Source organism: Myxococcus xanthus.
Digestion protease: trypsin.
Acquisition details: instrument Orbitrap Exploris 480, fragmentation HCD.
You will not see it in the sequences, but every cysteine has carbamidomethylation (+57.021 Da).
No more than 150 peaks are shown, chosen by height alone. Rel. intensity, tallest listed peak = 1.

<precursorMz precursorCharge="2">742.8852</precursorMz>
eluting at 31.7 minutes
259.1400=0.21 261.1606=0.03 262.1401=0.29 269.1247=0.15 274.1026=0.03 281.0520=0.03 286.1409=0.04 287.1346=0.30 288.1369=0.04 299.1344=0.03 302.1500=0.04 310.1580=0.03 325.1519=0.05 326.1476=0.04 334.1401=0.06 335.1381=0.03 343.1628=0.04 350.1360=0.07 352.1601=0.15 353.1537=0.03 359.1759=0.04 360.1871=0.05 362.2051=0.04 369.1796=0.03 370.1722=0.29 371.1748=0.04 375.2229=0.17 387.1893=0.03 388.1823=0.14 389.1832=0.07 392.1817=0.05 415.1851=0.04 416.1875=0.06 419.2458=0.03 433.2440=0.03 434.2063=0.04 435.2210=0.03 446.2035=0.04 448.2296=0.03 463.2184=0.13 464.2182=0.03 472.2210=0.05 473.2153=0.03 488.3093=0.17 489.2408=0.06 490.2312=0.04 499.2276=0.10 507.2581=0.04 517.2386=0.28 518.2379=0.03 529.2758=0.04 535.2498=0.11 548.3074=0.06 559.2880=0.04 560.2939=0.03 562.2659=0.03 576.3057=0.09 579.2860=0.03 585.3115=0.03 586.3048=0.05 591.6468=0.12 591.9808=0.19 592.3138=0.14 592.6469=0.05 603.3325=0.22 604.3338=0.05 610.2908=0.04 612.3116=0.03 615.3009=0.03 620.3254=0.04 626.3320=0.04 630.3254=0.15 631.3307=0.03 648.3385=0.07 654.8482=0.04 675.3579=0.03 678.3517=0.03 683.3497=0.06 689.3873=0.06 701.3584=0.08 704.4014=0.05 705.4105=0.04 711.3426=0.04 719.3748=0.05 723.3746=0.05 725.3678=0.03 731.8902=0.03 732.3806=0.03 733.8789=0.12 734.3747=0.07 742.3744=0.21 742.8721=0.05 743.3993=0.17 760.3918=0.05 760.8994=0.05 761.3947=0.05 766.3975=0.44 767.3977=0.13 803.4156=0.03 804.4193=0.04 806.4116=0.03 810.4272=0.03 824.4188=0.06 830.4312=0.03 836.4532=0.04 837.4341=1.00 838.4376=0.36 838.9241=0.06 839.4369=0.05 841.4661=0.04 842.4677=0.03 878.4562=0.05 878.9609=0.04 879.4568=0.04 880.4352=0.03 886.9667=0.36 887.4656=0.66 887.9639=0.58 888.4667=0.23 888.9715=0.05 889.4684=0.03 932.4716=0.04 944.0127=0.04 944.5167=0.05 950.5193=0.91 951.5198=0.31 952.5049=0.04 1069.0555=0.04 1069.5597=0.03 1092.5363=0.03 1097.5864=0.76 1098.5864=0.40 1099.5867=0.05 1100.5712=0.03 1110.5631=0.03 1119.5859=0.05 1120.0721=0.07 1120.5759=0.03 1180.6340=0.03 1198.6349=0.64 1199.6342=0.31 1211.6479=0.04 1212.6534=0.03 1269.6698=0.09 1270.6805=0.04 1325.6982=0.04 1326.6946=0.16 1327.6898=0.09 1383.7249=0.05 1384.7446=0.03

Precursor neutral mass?
Take the m/z, subtract 1.00728, multiply what remains by 2, and you get 1483.756 Da.

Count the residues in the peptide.
14 residues in total.

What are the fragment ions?
262.1401	y2
375.2229	y3
488.3093	y4
603.3325	y5
766.3975	y6
837.4341	y7
950.5193	y8
1097.5864	y9
1198.6349	y10
1269.6698	y11
1326.6946	y12
1383.7249	y13
287.1346	b4
388.1823	b5
535.2498	b6
648.3385	b7
719.3748	b8
586.3048	y5-NH3
1180.6340	y10-H2O
626.3320	y11-H2O++
654.8482	y12-H2O++
683.3497	y13-H2O++
269.1247	b4-H2O
370.1722	b5-H2O
517.2386	b6-H2O
630.3254	b7-H2O
701.3584	b8-H2O
1092.5363	b11-H2O
259.1400	a4
360.1871	a5
507.2581	a6
733.8789	p-H2O++
261.1606	int. FL
350.1360	int. AYD
362.2051	int. TFL
392.1817	int. YDL
433.2440	int. ATFL
463.2184	int. LAYD
288.1369	b4 isotope
371.1748	b5-H2O isotope
389.1832	b5 isotope
464.2182	int. LAYD isotope
518.2379	b6-H2O isotope
604.3338	y5 isotope
631.3307	b7-H2O isotope
734.3747	p-H2O++ isotope
767.3977	y6 isotope
838.4376	y7 isotope
839.4369	y7 2nd isotope
951.5198	y8 isotope
1098.5864	y9 isotope
1099.5867	y9 2nd isotope
1199.6342	y10 isotope
1270.6805	y11 isotope
1327.6898	y12 isotope

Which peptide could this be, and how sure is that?
1) TGGATFLAYDLIDK (prob. 0.99)